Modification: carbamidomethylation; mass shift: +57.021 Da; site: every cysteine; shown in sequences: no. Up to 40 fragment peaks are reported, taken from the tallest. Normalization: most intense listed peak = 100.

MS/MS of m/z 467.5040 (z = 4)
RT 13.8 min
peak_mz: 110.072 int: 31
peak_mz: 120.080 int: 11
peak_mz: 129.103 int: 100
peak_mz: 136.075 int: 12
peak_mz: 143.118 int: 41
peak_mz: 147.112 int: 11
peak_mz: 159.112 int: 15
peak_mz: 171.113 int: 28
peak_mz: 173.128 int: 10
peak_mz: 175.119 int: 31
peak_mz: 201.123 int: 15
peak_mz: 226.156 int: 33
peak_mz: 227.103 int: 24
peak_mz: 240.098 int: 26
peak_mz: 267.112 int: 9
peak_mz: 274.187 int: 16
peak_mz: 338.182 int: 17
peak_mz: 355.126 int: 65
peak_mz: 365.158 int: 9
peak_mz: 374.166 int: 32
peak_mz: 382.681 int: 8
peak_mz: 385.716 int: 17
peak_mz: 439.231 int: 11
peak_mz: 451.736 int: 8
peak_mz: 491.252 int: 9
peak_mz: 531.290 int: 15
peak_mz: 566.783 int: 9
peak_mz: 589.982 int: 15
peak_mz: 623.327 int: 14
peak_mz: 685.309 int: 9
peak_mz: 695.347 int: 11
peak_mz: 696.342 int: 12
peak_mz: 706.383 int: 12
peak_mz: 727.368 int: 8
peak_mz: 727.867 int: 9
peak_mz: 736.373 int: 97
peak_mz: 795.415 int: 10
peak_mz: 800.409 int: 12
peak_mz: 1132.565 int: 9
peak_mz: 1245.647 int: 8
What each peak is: y1 (175.119); y2 (274.187); y4 (531.290); y7++ (451.736); y9 (1132.565); y9++ (566.783); y10 (1245.647); y10++ (623.327); y12++ (736.373); y12+++ (491.252); y15+++ (589.982); b2 (171.113); y6-NH3++ (385.716); y12-H2O++ (727.368); y12-NH3++ (727.867); a2 (143.118); internal PK (226.156); internal PE (227.103); internal PELTED (685.309)
Proposed peptide: VAPKPELTEDQKQEVR [99%]
Mods: none | Formula: C80H135N23O28 | Monoisotopic mass: 1865.9847 Da | Share of listed intensity explained: 48% | Bond coverage: 9 of 15 | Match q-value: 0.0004 | From protein: Centrin-1 (CETN1, Q12798)

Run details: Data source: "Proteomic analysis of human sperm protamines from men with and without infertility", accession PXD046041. The sample was prepared from Homo sapiens. The sample: material: sperm; extract: acid-extracted protamines, gel bands of protamine 1 and 2. Digest: trypsin. Which instrument? Orbitrap Fusion Lumos.